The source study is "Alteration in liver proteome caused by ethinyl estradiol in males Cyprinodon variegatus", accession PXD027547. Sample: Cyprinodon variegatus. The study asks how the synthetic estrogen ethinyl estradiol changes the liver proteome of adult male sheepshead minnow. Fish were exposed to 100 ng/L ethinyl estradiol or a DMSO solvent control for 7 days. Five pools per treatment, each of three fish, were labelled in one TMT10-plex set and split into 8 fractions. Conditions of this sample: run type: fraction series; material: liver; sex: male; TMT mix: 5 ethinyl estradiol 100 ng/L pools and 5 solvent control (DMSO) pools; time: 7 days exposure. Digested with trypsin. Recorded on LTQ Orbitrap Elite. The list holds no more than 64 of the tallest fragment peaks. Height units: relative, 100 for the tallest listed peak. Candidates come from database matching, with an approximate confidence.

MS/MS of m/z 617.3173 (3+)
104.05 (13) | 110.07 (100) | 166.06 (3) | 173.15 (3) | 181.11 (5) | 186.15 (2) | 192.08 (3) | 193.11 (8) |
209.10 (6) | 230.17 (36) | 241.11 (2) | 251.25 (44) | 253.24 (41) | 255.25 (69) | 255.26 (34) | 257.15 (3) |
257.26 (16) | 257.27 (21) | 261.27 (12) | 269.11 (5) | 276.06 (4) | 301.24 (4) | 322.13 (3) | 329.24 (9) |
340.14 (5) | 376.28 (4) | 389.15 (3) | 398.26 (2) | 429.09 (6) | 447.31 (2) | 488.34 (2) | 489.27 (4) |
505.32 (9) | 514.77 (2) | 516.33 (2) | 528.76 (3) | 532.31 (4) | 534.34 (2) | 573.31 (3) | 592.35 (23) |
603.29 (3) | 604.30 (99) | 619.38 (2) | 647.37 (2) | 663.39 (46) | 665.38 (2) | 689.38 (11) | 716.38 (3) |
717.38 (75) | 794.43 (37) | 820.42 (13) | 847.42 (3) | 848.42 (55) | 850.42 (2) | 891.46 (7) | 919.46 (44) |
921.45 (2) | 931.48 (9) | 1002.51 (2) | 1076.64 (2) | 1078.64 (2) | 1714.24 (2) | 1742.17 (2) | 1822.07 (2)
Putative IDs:
1. [TMT6plex]-VC[Carbamidomethyl]DLMAHMASK[TMT6plex]E, probability 0.99
Modifications: a TMT 6/10/11-plex tag on the N-terminus, carbamidomethylation on C2 and a TMT 6/10/11-plex tag on K11
Calculated monoisotopic mass: 1848.9302 Da
Matched intensity: 67%
Species: Cyprinodon variegatus
Order not fixed by the main ion series: K11-E12
Interpreted peaks:
104.05 (13) imm(M) | 110.07 (100) imm(H) | 166.06 (3) ? | 173.15 (3) ? | 181.11 (5) internal-AH-CO | 186.15 (2) ? | 192.08 (3) ? | 193.11 (8) ? |
209.10 (6) internal-AH | 230.17 (36) tag ion | 241.11 (2) internal-HM-CO | 251.25 (44) ? | 253.24 (41) ? | 255.25 (69) ? | 255.26 (34) ? | 257.15 (3) ? |
257.26 (16) ? | 257.27 (21) ? | 261.27 (12) ? | 269.11 (5) internal-HM | 276.06 (4) internal-C[Carbamidomethyl]D | 301.24 (4) a1 | 322.13 (3) ? | 329.24 (9) b1 |
340.14 (5) internal-MAH | 376.28 (4) ? | 389.15 (3) internal-C[Carbamidomethyl]DL | 398.26 (2) ? | 429.09 (6) ? | 447.31 (2) ? | 488.34 (2) ? | 489.27 (4) b2 |
505.32 (9) y2 | 514.77 (2) ? | 516.33 (2) internal-ASK[TMT6plex] | 528.76 (3) b7++ | 532.31 (4) ? | 534.34 (2) ? | 573.31 (3) ? | 592.35 (23) y3 |
603.29 (3) ? | 604.30 (99) b3 | 619.38 (2) ? | 647.37 (2) internal-MASK[TMT6plex] | 663.39 (46) y4 | 665.38 (2) ? | 689.38 (11) a4 | 716.38 (3) ? |
717.38 (75) b4 | 794.43 (37) y5 | 820.42 (13) a5 | 847.42 (3) ? | 848.42 (55) b5 | 850.42 (2) ? | 891.46 (7) a6 | 919.46 (44) b6 |
921.45 (2) ? | 931.48 (9) y6 | 1002.51 (2) ? | 1076.64 (2) ? | 1078.64 (2) ? | 1714.24 (2) ? | 1742.17 (2) ? | 1822.07 (2) ?